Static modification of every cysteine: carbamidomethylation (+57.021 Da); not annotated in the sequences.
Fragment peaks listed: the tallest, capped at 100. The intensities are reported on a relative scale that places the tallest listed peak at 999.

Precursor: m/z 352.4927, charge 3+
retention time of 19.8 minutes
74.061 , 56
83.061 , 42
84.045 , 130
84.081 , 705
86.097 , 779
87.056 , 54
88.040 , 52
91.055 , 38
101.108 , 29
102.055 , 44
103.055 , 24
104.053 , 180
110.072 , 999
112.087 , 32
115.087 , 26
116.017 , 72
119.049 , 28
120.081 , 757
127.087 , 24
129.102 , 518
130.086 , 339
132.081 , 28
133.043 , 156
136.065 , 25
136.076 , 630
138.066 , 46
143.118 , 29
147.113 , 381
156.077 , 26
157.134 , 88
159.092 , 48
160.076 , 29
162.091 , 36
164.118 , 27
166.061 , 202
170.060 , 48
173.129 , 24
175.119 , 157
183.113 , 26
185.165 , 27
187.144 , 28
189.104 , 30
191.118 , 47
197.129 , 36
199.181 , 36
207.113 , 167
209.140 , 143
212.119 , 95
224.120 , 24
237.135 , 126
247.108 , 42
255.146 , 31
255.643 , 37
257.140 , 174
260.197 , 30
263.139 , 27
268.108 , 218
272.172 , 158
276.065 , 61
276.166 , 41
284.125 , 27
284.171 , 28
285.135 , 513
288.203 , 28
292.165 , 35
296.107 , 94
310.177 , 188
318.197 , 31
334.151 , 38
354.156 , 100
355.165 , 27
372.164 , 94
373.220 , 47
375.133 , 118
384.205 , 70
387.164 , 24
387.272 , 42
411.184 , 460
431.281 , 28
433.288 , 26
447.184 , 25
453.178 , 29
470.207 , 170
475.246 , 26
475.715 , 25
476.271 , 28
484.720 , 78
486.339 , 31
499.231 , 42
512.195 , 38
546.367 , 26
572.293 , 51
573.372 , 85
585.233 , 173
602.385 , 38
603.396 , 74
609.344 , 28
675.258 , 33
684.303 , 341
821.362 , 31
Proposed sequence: SFHVDCYK
Est. probability: 0.99
PTMs: only the fixed ones | Elemental formula: C47H66N12O14S | Precursor error: +1.9 ppm | Matched intensity: 66% | Bond coverage: 7 of 7 | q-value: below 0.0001
Fragment annotation: 147.113: y1, 74.061: y1++, 310.177: y2, 470.207: y3, 585.233: y4, 684.303: y5, 821.362: y6, 411.184: y6++, 484.720: y7++, 372.164: b3, 129.102: y1-H2O, 130.086: y1-NH3, 292.165: y2-H2O, 453.178: y3-NH3, 475.715: y7-H2O++, 354.156: b3-H2O, 207.113: a2, 209.140: internal HV-CO, 237.135: internal HV, 257.140: internal FH-CO, 276.065: internal DC, 285.135: internal FH, 375.133: internal VDC, 384.205: internal FHV, 499.231: internal FHVD, 512.195: internal HVDC, 84.081: imm(K-NH3), 88.040: imm(D), 101.108: imm(K), 110.072: imm(H), 120.081: imm(F), 133.043: imm(C(cam)), 136.076: imm(Y)

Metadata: The enzyme used for digestion was trypsin. Fragmentation used: HCD.